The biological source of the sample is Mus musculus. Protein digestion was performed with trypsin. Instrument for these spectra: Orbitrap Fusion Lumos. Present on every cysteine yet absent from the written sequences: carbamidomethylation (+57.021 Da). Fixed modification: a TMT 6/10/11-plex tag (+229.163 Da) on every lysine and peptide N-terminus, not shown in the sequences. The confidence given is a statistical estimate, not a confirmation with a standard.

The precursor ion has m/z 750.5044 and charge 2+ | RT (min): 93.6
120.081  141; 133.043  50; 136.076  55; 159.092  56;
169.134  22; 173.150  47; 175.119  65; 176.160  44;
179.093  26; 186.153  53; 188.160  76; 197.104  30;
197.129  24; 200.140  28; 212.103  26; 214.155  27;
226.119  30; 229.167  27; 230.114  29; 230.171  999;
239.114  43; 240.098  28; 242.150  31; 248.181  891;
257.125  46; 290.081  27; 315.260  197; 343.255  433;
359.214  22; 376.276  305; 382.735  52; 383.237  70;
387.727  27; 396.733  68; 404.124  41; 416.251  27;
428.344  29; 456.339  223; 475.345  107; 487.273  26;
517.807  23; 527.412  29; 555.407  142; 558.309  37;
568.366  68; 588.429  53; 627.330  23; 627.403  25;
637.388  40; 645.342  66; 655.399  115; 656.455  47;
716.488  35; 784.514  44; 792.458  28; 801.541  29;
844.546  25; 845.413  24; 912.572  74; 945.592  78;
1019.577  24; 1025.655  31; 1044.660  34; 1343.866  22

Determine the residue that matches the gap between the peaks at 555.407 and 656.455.
It works out to 101.048, which fits threonine (T) (residue mass 101.048).

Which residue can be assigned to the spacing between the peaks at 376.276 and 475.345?
The spacing of 99.069 matches valine (V), whose residue mass is 99.068.

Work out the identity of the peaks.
{"y1 +K": 376.28, "y2 +V": 475.35, "y3 +L": 588.43, "y4 +Q": 716.49, "y5 +Q": 844.55, "y6 +T": 945.59, "y7 +V": 1044.66, "b1 +L": 343.26, "b2 +L": 456.34, "b3 +V": 555.41, "b4 +T": 656.46, "b5 +Q": 784.51, "b6 +Q": 912.57, "b7 +L": 1025.66, "a1": 315.26, "a2": 428.34, "a3": 527.41, "whole tag": 230.17}

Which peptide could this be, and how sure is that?
1. LLVTQQLVK, 0.99

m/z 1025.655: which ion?
The ion at m/z 1025.655 is b7, corresponding to the first 7 residues (LLVTQQL), charge 1+.